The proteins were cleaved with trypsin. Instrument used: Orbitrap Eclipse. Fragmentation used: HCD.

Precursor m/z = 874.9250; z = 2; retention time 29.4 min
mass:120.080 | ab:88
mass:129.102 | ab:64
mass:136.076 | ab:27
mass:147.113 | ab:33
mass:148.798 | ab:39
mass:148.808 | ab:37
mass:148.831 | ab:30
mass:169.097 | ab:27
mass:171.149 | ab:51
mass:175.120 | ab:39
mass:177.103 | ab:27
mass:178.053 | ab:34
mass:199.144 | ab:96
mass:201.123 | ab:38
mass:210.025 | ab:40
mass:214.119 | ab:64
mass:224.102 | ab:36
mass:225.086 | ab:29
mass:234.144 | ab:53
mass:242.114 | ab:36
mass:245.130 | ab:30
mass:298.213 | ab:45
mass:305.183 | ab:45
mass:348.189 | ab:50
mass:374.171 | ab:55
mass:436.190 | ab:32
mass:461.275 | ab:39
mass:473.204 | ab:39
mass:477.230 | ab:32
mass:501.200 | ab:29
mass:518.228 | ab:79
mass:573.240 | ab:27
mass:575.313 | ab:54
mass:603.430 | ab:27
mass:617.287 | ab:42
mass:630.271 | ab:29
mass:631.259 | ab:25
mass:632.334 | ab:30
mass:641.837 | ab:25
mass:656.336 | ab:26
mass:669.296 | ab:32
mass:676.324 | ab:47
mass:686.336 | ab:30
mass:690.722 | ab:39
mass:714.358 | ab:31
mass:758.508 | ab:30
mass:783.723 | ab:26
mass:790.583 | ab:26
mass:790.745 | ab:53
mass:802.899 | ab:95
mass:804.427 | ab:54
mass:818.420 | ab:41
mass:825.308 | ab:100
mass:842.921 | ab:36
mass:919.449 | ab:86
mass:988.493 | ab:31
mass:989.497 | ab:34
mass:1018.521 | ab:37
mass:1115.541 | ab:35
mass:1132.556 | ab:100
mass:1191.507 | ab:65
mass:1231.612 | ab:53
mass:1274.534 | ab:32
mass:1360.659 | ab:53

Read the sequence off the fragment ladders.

The precursor m/z of 874.9250 at charge 2+ translates to a neutral mass of 1747.835 Da.

y series read C-terminus first; origin at water plus a proton (19.018):
y1 147.113: +128.095 = K
y2 234.144: +87.031 = S
y3 305.183: +71.039 = A
y5 477.230: +172.047 = possibly D + G (order not shown)
y7 676.324: +199.094 = possibly A + Q (order not shown)
y8 804.427: +128.103 = K
y9 919.449: +115.022 = D
y10 1018.521: +99.072 = V
y11 1132.556: +114.035 = N
y12 1231.612: +99.056 = V
y13 1360.659: +129.047 = E
From: last y ion; to: whole peptide (MH+); difference: 388.18 = an unread stretch

The b series is read from the N-terminus and starts from a proton (1.007):
b(n) 242.114: +241.107 = an unread stretch
b(n) 518.228: +276.114 = possibly E + F (order not shown)
b(n) 617.287: +99.059 = V

b 242.114 plus y 1360.659 differs from the neutral mass plus two protons by 147.08 = F

Reading, N- to C-terminus: [gap 241.107]FEVNVDK[gap 199.094][gap 172.047]ASK (unresolved stretches are given as masses).

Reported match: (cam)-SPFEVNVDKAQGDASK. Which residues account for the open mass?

(cam)-SP weighs 241.106, for the gap of 241.107.
AQ weighs 199.096, for the gap of 199.094.
GD weighs 172.048, for the gap of 172.047.
The whole peptide comes to 1747.838 Da, against 1747.835 measured.

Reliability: highly likely, 90%
Fragment ions: 120.080 = imm(F) | 129.102 = y1-H2O | 147.113 = y1 | 214.119 = a2 | 224.102 = b2-H2O | 234.144 = y2 | 242.114 = b2 | 305.183 = y3 | 374.171 = int PFE | 477.230 = y5 | 518.228 = b4 | 617.287 = b5 | 676.324 = y7 | 802.899 = y15^2 | 804.427 = y8 | 919.449 = y9 | 1018.521 = y10 | 1115.541 = y11-NH3 | 1132.556 = y11 | 1231.612 = y12 | 1360.659 = y13